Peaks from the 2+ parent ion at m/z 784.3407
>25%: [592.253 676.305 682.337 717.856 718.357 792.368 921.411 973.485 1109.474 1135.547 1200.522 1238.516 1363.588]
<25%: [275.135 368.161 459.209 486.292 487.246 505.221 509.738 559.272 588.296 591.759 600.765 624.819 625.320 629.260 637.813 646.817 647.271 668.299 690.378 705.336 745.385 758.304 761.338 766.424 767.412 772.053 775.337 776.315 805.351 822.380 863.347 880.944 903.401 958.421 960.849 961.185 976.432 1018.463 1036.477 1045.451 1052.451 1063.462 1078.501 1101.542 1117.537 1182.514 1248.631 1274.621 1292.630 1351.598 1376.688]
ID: TDIEGMESLSHYW (0.99)
Modifications: none | Theoretical neutral mass: 1566.6661 Da | Precursor error: +0.5 ppm | Intensity explained: 52% | Bonds covered: 11 of 12 | Protein: Pyruvate carboxylase (pycA, A0A0H3JRU9) | Position in protein: 796-808 | Organism: Staphylococcus aureus | Observed mass: 1566.667 Da | Termini: one end was not made by the enzyme
Matched peaks: 1109.474 [y9] | 1363.588 [b12] | 1200.522 [b11] | 921.411 [y7] | 1238.516 [y10] | 592.253 [y4] | 792.368 [y6] | 676.305 [y11²⁺] | 505.221 [y3] | 705.336 [y5] | 368.161 [y2] | 775.337 [parent-H2O²⁺] | 1063.462 [b10] | 1052.451 [y8] | 647.271 [b6] | 976.432 [b9] | 758.304 [b7-H2O] | 459.209 [b4] | 958.421 [b9-H2O] | 600.765 [b11²⁺] | 863.347 [b8] | 1182.514 [b11-H2O] | 1045.451 [b10-H2O] | 629.260 [b6-H2O] | 591.759 [b11-H2O²⁺] | 1351.598 [y11] | 776.315 [b7] | 903.401 [y7-H2O]

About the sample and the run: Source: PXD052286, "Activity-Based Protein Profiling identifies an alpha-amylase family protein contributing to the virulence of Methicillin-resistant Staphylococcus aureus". The sample under study is from Staphylococcus aureus. Activity-based protein profiling was used to find active retaining glycosidases in methicillin-resistant Staphylococcus aureus as possible drug targets. Live USA300 JE2 cells were labelled with a cocktail of three biotinylated glycosidase probes or with DMSO vehicle, in three biological replicates, and the probe-bound proteins were enriched on streptavidin and identified by LC-MS/MS. Candidate enzymes were then tested by CRISPRi silencing for growth, biofilm formation and virulence. Proteins were subjected to digestion with trypsin. Spectra were acquired by CID fragmentation; the instrument was LTQ Orbitrap.